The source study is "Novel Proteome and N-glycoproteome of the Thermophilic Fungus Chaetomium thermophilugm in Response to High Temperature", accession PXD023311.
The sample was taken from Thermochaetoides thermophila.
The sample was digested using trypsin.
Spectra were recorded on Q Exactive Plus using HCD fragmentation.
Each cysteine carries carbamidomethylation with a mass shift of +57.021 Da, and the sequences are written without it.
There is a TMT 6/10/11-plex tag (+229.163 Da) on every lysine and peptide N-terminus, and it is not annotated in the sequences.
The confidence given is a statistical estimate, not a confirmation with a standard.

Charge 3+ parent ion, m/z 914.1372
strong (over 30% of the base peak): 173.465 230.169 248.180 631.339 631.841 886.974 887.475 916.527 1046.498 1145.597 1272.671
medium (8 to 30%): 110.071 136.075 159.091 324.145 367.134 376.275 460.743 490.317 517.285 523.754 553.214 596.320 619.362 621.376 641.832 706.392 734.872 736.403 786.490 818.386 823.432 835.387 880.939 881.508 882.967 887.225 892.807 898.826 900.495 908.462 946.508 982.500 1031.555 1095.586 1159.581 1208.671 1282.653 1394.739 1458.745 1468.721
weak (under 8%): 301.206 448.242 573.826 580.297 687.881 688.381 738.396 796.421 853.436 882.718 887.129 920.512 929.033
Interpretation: AM(ox)PDGTVEIIWHNDPLSEGGK
Estimated confidence: confident, 99%
Mods: oxidation on M2; Molecular formula: C115[13C]8H192N28[15N]2O38S; Precursor mass error: -1.7 ppm; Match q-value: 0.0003; Protein match: Gamma-butyrobetaine hydroxylase-like protein (CTHT_0019990, G0S378); Location: 211-231
Peak labels: y1 376.275, y3 490.317, y4 619.362, y5 706.392, y7 916.527, y8 1031.555, y9 1145.597, y10 1282.653, y10^2 641.832, y11 1468.721, y11^2 734.872, b1 301.206, b2 448.242, b6 818.386, b8 1046.498, b9 1159.581, b10 1272.671, b11 1458.745, y5-H2O 688.381, b4-CH4SO 596.320, b8-CH4SO 982.500, b9-CH4SO 1095.586, b10-CH4SO 1208.671, b11-CH4SO 1394.739, parent-CH4SO^3 892.807, parent-NH3^3 908.462, int(WH) 324.145, int(HND) 367.134, int(WHND) 553.214, imm(H) 110.071, imm(W) 159.091, whole tag 230.169